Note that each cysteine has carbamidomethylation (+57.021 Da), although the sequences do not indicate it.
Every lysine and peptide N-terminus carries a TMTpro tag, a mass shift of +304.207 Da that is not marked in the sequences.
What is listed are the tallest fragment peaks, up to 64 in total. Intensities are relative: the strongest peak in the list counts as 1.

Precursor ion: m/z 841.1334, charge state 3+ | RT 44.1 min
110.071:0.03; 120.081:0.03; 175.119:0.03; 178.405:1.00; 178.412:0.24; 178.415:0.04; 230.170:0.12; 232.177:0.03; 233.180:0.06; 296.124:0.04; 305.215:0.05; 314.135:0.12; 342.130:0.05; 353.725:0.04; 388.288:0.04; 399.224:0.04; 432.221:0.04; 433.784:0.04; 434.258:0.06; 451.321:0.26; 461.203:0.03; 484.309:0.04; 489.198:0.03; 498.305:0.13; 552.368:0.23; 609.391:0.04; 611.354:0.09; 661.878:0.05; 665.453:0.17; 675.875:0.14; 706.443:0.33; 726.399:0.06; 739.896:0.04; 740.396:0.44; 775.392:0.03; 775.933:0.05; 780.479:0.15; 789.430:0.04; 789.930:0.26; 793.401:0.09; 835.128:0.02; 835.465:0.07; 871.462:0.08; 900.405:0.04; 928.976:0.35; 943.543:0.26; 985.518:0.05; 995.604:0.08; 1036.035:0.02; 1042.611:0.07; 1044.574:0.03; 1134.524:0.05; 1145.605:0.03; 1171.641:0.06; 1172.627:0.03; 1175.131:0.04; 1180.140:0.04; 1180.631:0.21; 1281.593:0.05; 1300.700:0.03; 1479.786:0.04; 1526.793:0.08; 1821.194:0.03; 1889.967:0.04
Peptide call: EKEPEEELYDLSK 99%
PTMs: only the fixed ones; Mass error: +0.1 ppm; Explained intensity: 25%; Protein: Fermitin family homolog 3 (FERMT3, Q86UX7); Species: Homo sapiens; Precursor neutral mass: 2520.378 Da
Assigned peaks:
110.071:0.03 <?>; 120.081:0.03 <?>; 175.119:0.03 <?>; 178.405:1.00 <?>; 178.412:0.24 <?>; 178.415:0.04 <?>; 230.170:0.12 <?>; 232.177:0.03 <?>; 233.180:0.06 <?>; 296.124:0.04 <?>; 305.215:0.05 <cleaved tag>; 314.135:0.12 <?>; 342.130:0.05 <?>; 353.725:0.04 <?>; 388.288:0.04 <?>; 399.224:0.04 <?>; 432.221:0.04 <?>; 433.784:0.04 <b2++>; 434.258:0.06 <b1>; 451.321:0.26 <y1>; 461.203:0.03 <?>; 484.309:0.04 <?>; 489.198:0.03 <?>; 498.305:0.13 <b3++>; 552.368:0.23 <?>; 609.391:0.04 <?>; 611.354:0.09 <b5++>; 661.878:0.05 <?>; 665.453:0.17 <?>; 675.875:0.14 <b6++>; 706.443:0.33 <?>; 726.399:0.06 <?>; 739.896:0.04 <?>; 740.396:0.44 <b7++>; 775.392:0.03 <?>; 775.933:0.05 <?>; 780.479:0.15 <?>; 789.430:0.04 <?>; 789.930:0.26 <?>; 793.401:0.09 <?>; 835.128:0.02 <precursor-H2O+++>; 835.465:0.07 <precursor-NH3+++>; 871.462:0.08 <?>; 900.405:0.04 <?>; 928.976:0.35 <?>; 943.543:0.26 <?>; 985.518:0.05 <?>; 995.604:0.08 <b3>; 1036.035:0.02 <b12++>; 1042.611:0.07 <y6>; 1044.574:0.03 <y12++>; 1134.524:0.05 <?>; 1145.605:0.03 <?>; 1171.641:0.06 <?>; 1172.627:0.03 <?>; 1175.131:0.04 <?>; 1180.140:0.04 <?>; 1180.631:0.21 <?>; 1281.593:0.05 <?>; 1300.700:0.03 <y8>; 1479.786:0.04 <b7>; 1526.793:0.08 <y10>; 1821.194:0.03 <?>; 1889.967:0.04 <?>

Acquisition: The sample was obtained from Homo sapiens. The sample was digested using trypsin. Mass spectrometer: Orbitrap Fusion Lumos. Fragmentation method: HCD.